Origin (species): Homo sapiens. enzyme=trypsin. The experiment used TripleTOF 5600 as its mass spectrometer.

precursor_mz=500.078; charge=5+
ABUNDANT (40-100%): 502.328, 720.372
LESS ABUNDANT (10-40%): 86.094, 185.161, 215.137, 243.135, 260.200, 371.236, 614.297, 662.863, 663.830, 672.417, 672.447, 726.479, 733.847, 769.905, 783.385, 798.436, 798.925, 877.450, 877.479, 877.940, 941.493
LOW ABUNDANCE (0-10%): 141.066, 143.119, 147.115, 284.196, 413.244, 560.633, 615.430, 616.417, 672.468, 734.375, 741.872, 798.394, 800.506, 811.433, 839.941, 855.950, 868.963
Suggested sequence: IVSRPEELREDDVGTGAGLLEIK
Probability correct: 0.90
Next best: -
Modifications: none
Elemental formula: C107H182N30O38
Calculated mass: 2495.3231 Da
Share of listed intensity explained: 57%
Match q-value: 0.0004
Species: Homo sapiens
Order not fixed by the main ion series: I1-E7, L8-D11, G14-T15, L20-E21
Fragment annotation: 86.09 (immonium L/I), 147.12 (y1), 243.14 (int(EL)), 260.20 (y2), 371.24 (y3-H2O), 413.24 (int(GLLE)), 502.33 (y4), 662.86 (b11++), 672.45 (y6), 720.37 (b12++), 769.91 (b13++), 800.51 (y8), 811.43 (b7), 839.94 (b15-H2O++), 877.45 (b16++), 941.49 (b18++)